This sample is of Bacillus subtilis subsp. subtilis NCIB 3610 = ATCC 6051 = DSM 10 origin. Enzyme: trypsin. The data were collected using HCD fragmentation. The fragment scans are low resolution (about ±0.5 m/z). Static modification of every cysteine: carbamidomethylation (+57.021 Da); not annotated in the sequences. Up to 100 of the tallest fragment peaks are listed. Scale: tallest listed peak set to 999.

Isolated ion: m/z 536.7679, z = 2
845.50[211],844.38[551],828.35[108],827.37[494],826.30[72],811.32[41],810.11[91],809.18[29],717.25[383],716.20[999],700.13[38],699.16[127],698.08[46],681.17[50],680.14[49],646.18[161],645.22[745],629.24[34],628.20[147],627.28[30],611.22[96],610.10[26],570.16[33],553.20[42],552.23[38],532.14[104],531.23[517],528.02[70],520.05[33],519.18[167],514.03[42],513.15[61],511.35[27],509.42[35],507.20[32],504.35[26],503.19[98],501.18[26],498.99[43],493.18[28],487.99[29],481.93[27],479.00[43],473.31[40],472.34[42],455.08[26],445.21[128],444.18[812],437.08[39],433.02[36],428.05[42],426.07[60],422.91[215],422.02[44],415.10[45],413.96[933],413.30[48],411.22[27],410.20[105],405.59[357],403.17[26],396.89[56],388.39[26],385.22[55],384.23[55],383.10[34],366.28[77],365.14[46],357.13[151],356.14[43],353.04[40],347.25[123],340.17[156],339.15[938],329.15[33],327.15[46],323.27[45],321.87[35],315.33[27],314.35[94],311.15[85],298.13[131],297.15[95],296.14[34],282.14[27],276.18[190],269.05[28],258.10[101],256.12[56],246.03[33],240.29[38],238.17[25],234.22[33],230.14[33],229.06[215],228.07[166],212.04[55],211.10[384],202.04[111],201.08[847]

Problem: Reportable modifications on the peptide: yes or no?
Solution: No.

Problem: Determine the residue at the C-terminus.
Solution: Lysine, K.

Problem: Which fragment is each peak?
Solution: 276.18 y(2) +EK, 347.25 y(3) +A, 444.18 y(4) +P, 531.23 y(5) +S, 645.22 y(6) +N, 716.20 y(7) +A, 844.38 y(8) +Q, 422.91 y(8)(2+), 229.06 b(2) +EV, 357.13 b(3) +Q, 258.10 y(2)-H2O, 627.28 y(6)-H2O, 628.20 y(6)-NH3, 211.10 b(2)-H2O, 339.15 b(3)-H2O, 410.20 b(4)-H2O, 611.22 b(6)-H2O, 201.08 a(2), 445.21 y(4)+i, 532.14 y(5)+i, 646.18 y(6)+i, 717.25 y(7)+i, 845.50 y(8)+i

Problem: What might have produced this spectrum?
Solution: {"EVQANSPAEK": "99%"}

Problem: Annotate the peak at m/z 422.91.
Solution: That's y(8)(2+) at m/z 422.91, in other words the last 8 residues (QANSPAEK), charge 2+.